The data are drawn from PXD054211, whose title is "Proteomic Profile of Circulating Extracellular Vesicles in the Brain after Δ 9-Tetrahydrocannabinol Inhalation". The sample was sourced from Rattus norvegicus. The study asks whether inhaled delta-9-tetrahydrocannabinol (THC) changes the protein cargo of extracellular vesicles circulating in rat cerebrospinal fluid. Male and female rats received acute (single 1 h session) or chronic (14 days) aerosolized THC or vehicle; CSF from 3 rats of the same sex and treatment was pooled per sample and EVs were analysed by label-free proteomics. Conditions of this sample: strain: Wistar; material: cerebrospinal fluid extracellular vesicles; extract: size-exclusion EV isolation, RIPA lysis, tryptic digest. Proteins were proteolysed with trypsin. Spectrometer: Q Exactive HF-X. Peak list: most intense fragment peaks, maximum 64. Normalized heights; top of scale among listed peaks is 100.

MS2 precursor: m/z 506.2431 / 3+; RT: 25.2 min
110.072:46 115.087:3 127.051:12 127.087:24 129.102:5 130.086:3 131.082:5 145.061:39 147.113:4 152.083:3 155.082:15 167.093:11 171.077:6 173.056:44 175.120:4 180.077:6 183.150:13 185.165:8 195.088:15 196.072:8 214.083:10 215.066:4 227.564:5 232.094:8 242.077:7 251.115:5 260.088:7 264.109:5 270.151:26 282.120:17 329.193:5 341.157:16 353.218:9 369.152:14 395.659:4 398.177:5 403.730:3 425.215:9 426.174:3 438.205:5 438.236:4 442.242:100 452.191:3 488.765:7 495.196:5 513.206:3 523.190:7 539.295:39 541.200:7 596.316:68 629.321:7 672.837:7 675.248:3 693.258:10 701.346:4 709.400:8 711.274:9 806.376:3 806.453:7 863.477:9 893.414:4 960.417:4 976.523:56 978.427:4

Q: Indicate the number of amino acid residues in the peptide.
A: Its length is 16 residues.

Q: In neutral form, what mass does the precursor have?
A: In daltons, 1515.707, from (m/z − 1.00728) × 3.

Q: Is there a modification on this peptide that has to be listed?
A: Yes. What should be reported: oxidation on P7 and oxidation on P13.

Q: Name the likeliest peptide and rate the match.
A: DGSSGHP[Oxidation]GPIGPP[Oxidation]GPR
P(correct): 90%

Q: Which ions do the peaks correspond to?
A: 442.24 = y4, 596.32 = y6, 976.52 = y10, 110.07 = immonium H, 173.06 = b2, 145.06 = a2, 539.30 = y5, 270.15 = y5(2+), 127.09 = int. GP-CO, 282.12 = int. SGH, 155.08 = int. GP, 195.09 = int. GH, 369.15 = int. SSGH, 167.09 = int. GH-CO, 693.26 = b8-H2O, 425.22 = y4-NH3, 711.27 = b8, 863.48 = y9, 709.40 = y7, 232.09 = a3, 806.45 = y8, 260.09 = b3, 242.08 = b3-H2O, 541.20 = b6, 523.19 = b6-H2O, 629.32 = y13(2+), 488.77 = y10(2+), 672.84 = y14(2+), 171.08 = int. P[Oxidation]G, 251.12 = int. HP[Oxidation], 329.19 = y3, 264.11 = int. SGH-H2O, 701.35 = y15(2+), 978.43 = b11, 960.42 = b11-H2O, 438.24 = int. P[Oxidation]GPIG, 395.66 = b9-H2O(2+), 175.12 = y1, 513.21 = a6, 403.73 = y8(2+)

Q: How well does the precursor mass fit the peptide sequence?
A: m/z (calc) = 506.2428; error = +0.6 ppm.

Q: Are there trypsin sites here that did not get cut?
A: No missed sites.

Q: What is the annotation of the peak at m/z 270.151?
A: At m/z 270.151: y5(2+), corresponding to the last 5 residues (PPGPR), charge 2+.